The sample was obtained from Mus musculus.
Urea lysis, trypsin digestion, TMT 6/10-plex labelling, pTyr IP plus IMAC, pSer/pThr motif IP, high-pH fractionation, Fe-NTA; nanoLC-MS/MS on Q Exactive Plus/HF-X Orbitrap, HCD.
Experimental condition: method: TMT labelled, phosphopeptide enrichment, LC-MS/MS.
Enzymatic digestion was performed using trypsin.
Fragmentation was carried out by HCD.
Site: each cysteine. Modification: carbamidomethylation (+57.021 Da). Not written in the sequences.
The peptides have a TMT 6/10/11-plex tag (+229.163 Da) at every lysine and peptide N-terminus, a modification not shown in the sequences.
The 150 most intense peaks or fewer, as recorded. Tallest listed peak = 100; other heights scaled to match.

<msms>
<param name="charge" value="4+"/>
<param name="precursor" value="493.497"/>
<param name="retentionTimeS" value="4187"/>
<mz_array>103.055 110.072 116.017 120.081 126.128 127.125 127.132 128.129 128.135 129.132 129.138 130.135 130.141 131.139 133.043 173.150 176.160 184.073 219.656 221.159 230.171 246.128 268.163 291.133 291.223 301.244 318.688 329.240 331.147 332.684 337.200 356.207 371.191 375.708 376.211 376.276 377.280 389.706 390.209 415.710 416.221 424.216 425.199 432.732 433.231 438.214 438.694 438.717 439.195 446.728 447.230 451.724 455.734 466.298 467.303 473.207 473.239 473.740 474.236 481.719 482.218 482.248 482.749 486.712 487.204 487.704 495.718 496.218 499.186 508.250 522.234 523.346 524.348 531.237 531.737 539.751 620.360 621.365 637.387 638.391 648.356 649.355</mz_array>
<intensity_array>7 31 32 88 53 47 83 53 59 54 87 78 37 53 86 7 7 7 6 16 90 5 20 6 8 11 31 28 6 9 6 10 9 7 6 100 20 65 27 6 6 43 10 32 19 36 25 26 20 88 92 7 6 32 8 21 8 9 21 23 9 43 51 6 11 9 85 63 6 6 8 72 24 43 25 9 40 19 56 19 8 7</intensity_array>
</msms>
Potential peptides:
1. VHS(ph)ENNACINFK (99%)
Calculated monoisotopic mass: 1969.9487 Da
Matched intensity: 80%
Cleavages seen: 8 of 11
Assigned peaks: 110.072 imm. H, 120.081 imm. F, 126.128 tag reporter, 127.125 tag reporter, 127.132 tag reporter, 128.129 tag reporter, 128.135 tag reporter, 129.132 tag reporter, 129.138 tag reporter, 130.135 tag reporter, 130.141 tag reporter, 131.139 tag reporter, 133.043 imm. C(cam), 230.171 whole tag, 268.163 b3-H3PO4²⁺, 301.244 a1, 329.240 b1, 332.684 b4-H3PO4²⁺, 376.276 y1, 377.280 y1 13C, 389.706 b5-H3PO4²⁺, 390.209 b5-H3PO4²⁺ 13C, 438.694 b5²⁺, 439.195 b5²⁺ 13C, 446.728 b6-H3PO4²⁺, 447.230 b6-H3PO4²⁺ 13C, 466.298 b2, 467.303 b2 13C, 482.248 b7-H3PO4²⁺, 482.749 b7-H3PO4²⁺ 13C, 486.712 b6-H2O²⁺, 487.204 b6-NH3²⁺, 487.704 b6-NH3²⁺ 13C, 495.718 b6²⁺, 496.218 b6²⁺ 13C, 522.234 b7-H2O²⁺, 523.346 y2, 524.348 y2 13C, 531.237 b7²⁺, 531.737 b7²⁺ 13C, 620.360 y3-NH3, 621.365 y3-NH3 13C, 637.387 y3, 638.391 y3 13C